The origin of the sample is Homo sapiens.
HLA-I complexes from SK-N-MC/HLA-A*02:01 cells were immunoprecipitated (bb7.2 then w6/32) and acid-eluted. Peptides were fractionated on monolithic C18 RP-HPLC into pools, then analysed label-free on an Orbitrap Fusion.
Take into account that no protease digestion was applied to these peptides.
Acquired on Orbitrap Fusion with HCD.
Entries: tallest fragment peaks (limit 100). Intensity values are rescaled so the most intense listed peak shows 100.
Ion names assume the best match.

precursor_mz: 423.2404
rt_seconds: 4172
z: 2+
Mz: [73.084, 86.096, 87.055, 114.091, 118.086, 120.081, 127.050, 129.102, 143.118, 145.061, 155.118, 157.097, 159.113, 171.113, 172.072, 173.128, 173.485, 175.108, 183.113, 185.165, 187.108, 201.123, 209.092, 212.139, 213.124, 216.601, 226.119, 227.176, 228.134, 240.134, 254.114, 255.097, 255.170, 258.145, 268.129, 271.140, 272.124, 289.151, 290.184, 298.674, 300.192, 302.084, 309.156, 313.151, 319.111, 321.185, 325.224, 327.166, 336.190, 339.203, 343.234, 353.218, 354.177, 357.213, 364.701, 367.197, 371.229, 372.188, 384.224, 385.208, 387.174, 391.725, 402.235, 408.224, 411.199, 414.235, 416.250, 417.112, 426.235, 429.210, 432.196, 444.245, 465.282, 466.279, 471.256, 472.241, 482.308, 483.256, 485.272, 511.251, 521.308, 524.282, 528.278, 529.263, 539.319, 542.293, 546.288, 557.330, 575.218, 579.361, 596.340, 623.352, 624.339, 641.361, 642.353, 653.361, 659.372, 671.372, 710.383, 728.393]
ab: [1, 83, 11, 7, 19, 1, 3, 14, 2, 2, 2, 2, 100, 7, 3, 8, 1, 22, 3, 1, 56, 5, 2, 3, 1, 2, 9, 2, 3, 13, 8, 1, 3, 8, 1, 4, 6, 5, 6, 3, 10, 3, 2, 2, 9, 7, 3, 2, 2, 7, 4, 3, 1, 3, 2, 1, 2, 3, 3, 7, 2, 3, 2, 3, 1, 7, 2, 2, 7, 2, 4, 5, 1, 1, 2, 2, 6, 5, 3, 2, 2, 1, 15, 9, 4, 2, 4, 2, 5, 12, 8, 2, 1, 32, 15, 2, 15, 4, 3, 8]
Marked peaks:
- a2, 159.113
- L/I immonium, 86.096
- b2, 187.108
- y7-H2O, 641.361
- y2, 175.108
- y1, 118.086
- y6-H2O, 528.278
- y7, 659.372
- int IGS-H2O, 240.134
- N immonium, 87.055
- b3, 300.192
- y6-NH3, 529.263
- int IGS, 258.145
- b8, 728.393
- int SL-CO, 173.128
- b4-H2O, 339.203
- p-H2O^2, 414.235
- int IG, 171.113
- y4-NH3, 385.208
- b5-H2O, 426.235
- y3-NH3, 272.124
- int SL, 201.123
- b5, 444.245
- y3, 289.151
- b6-H2O, 539.319
- b7, 671.372
- y6, 546.288
- y3-H2O, 271.140
- int NG, 172.072
- int GSLN, 372.188
- int LN, 228.134
- int GS-H2O, 127.050
- b8-H2O, 710.383
- y4-H2O, 384.224
- int SL-H2O, 183.113
- b4, 357.213
- y2-H2O, 157.097
- int IGSL, 371.229
- y5-NH3, 472.241
- b6, 557.330
- b7-H2O, 653.361
- y5-H2O, 471.256
- y4, 402.235
- a5, 416.250
- int GS, 145.061
- int IG-CO, 143.118
Best hit: SVIGSLNGV [near certain]
Modified residues: none; Theoretical neutral mass: 844.4654 Da; Error: +1.0 ppm; Bonds covered: 7 of 8; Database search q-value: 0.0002; Organism: Homo sapiens; Precursor neutral mass: 844.466 Da; Order taken from the database: S1-V2